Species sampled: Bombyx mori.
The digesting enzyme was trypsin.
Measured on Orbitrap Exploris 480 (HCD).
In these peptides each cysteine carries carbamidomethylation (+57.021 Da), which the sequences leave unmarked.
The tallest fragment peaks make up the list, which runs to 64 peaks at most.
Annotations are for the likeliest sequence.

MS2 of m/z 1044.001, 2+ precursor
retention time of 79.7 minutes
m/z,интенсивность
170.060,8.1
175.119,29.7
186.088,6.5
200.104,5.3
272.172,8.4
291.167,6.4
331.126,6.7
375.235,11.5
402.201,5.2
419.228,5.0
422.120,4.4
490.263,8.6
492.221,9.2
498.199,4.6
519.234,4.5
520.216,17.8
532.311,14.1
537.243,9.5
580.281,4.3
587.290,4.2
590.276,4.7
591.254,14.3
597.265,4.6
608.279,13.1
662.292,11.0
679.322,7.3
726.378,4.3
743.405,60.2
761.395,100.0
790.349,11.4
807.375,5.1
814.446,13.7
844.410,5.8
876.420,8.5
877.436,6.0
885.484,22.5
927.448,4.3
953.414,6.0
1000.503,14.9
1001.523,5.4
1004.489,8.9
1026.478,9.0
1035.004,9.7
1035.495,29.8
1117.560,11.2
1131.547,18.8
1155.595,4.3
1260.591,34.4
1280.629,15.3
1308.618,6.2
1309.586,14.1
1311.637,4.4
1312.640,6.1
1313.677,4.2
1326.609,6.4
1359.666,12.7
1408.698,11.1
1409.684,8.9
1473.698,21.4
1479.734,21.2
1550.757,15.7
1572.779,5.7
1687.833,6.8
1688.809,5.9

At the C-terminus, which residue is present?
Arginine [R].

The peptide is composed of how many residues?
Length: 18 residues.

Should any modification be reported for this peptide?
No, none.

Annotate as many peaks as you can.
175.119 (y1); 761.395 (y6); 876.420 (y7); 1004.489 (y8); 1117.560 (y9); 1280.629 (y10); 1408.698 (y11); 1479.734 (y12); 1550.757 (y13); 1687.833 (y14); 844.410 (y14^2+); 200.104 (b2); 537.243 (b5); 608.279 (b6); 679.322 (b7); 807.375 (b8); 1326.609 (b12); 519.234 (b5-H2O); 520.216 (b5-NH3); 590.276 (b6-H2O); 591.254 (b6-NH3); 662.292 (b7-NH3); 790.349 (b8-NH3); 953.414 (b9-NH3); 1309.586 (b12-NH3); 580.281 (a6); 1035.004 (precursor-H2O^2+); 1035.495 (precursor-NH3^2+)

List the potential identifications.
* QAAEHAAQYLQDPNFLDR [0.99]